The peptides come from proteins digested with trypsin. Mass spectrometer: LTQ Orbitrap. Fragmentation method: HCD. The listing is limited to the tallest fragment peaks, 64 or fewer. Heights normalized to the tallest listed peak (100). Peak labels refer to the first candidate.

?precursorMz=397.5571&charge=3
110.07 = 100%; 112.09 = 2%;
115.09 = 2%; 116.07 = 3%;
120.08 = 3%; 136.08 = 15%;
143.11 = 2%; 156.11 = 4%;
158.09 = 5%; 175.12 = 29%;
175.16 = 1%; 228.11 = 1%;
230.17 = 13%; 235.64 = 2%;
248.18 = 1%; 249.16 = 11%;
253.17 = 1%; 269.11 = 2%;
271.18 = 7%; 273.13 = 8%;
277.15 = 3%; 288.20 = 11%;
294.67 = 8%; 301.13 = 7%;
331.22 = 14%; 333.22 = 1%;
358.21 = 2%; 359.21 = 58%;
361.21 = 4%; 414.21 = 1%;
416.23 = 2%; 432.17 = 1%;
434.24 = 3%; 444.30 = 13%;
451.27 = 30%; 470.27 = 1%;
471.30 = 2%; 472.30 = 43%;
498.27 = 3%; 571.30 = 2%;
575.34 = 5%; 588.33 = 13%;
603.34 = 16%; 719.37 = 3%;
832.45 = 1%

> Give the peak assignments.
175.12 -> y1 | 288.20 -> y2 | 451.27 -> y3 | 588.33 -> y4 | 294.67 -> y4 2+ | 719.37 -> y5 | 832.45 -> y6 | 359.21 -> b1 | 472.30 -> b2 | 603.34 -> b3 | 158.09 -> y1-NH3 | 271.18 -> y2-NH3 | 434.24 -> y3-NH3 | 571.30 -> y4-NH3 | 331.22 -> a1 | 444.30 -> a2 | 575.34 -> a3 | 249.16 -> internal YL-CO | 269.11 -> internal MH | 273.13 -> internal HY-CO | 277.15 -> internal YL | 301.13 -> internal HY | 414.21 -> internal HYL | 432.17 -> internal MHY | 110.07 -> immonium H | 112.09 -> immonium R-NH3 | 136.08 -> immonium Y | 230.17 -> intact tag

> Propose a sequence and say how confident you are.
(tmt)-ELMHYLR 0.99